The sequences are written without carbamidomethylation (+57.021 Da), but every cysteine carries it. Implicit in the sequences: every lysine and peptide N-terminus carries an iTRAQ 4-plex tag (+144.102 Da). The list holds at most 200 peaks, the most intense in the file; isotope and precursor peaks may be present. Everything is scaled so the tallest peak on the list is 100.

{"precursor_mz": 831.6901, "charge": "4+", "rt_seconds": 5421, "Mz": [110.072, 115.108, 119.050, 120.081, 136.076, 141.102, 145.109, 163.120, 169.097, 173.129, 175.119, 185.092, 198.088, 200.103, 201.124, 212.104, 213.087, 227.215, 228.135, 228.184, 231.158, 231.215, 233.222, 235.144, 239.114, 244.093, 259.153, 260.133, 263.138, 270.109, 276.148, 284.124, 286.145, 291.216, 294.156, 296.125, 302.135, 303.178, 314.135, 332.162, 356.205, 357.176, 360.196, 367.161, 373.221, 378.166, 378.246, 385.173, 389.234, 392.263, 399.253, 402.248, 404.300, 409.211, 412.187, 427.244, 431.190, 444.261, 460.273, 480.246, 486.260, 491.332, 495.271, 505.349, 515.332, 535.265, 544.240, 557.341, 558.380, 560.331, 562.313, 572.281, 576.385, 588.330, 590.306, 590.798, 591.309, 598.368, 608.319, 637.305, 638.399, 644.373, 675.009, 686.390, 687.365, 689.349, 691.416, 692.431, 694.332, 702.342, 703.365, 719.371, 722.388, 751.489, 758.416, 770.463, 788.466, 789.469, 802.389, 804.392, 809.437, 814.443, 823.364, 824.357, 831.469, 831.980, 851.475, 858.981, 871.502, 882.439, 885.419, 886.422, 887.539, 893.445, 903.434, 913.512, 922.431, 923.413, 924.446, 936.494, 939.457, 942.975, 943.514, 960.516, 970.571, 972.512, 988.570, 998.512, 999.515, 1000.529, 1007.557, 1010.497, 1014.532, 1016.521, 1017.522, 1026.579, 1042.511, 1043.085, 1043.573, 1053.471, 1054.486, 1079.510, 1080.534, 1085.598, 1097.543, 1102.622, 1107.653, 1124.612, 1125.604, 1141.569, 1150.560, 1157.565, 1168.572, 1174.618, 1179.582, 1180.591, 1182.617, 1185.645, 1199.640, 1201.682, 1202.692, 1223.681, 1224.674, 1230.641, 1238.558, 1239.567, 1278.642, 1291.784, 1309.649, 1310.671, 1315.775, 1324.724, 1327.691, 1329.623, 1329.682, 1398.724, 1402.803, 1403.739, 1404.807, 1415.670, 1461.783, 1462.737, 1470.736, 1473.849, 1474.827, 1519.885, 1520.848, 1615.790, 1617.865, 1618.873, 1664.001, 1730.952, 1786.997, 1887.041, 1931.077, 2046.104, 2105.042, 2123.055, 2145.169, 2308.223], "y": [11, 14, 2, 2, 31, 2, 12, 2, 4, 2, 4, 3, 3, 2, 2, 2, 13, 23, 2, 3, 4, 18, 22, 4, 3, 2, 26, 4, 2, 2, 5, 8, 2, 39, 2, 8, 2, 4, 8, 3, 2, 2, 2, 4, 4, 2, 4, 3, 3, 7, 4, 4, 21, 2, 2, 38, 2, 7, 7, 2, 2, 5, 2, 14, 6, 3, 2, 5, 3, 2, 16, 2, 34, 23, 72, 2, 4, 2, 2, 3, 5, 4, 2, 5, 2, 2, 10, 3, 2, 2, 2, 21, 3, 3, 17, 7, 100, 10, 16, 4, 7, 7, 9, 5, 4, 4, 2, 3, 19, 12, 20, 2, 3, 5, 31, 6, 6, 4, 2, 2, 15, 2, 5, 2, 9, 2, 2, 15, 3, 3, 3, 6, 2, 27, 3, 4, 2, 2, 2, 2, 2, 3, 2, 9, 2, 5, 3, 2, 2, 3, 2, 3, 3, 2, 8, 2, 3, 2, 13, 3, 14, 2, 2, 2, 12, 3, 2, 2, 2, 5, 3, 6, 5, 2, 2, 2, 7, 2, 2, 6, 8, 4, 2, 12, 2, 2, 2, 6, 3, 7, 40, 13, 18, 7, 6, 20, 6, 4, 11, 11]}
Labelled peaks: none made
Assignment: none found

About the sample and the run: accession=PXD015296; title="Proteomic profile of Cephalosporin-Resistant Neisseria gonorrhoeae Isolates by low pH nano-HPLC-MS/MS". Sample species: Neisseria gonorrhoeae. Protease used: trypsin. The mass spectrometer was Q Exactive.